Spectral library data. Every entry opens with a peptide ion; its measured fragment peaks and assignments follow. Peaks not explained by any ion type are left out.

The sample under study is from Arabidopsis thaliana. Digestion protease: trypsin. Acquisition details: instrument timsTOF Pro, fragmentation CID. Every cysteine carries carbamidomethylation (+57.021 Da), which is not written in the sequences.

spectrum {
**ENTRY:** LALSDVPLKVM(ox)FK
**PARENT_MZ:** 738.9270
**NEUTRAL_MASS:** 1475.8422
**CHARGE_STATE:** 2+
m/z	интенсивность	отнесение
385.245	0.10	b4
482.263	0.10	b5-H2O
489.306	0.12	y8++
489.805	0.14	y8++ 13C
500.280	0.08	b5
540.291	0.13	y4
590.329	0.13	y10++
599.343	0.29	b6
706.937	0.13	p-CH4SO++
707.440	0.17	p-CH4SO++ 13C
781.464	0.10	y6
814.531	0.56	y7-CH4SO
878.530	0.56	y7
977.600	0.16	y8
1476.864	1.00	p
}
Certainty: firm, 99%